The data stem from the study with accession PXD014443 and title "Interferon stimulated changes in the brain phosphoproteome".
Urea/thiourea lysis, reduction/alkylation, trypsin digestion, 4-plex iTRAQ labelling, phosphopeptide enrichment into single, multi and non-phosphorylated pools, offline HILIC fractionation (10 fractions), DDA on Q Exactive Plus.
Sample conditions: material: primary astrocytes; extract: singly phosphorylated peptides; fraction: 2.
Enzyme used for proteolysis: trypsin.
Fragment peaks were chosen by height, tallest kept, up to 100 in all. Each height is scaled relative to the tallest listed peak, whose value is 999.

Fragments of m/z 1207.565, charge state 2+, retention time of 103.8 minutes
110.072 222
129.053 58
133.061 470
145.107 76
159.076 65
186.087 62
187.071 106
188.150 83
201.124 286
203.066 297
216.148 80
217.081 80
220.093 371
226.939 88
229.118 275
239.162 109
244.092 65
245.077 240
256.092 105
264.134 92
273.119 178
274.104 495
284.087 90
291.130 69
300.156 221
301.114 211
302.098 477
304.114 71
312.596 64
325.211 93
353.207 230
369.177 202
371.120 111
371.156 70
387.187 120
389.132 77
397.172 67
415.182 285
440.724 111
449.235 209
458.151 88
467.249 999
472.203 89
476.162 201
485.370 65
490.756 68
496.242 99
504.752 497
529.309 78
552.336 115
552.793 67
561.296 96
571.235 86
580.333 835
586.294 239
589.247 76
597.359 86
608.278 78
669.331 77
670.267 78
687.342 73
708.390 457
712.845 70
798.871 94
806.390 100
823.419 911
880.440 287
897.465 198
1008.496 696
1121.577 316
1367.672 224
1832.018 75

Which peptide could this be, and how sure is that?
(itraq4)-AHNLQDGQLSDTGDLGEDIASN [99%]

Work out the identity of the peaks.
133.061: y1+, 220.093: y2+, 291.130: y3+, 216.148: b1+, 353.207: b2+, 467.249: b3+, 580.333: b4+, 708.390: b5+, 823.419: b6+, 880.440: b7+, 1008.496: b8+, 1121.577: b9+, 712.845: b12++, 798.871: b14++, 203.066: y2-NH3+, 273.119: y3-H2O+, 274.104: y3-NH3+, 387.187: y4-NH3+, 449.235: b3-H2O+, 806.390: b6-NH3+, 188.150: a1+, 325.211: a2+, 552.336: a4+, 159.076: int(TG), 186.087: int(GQ), 187.071: int(GE), 201.124: int(LS), 217.081: int(DT), 229.118: int(DL), 244.092: int(QD), 245.077: int(ED), 284.087: int(GED-H2O), 300.156: int(LGE), 301.114: int(QDG), 302.098: int(GED), 304.114: int(SDT), 389.132: int(DTGD), 415.182: int(DLGE), 110.072: H immonium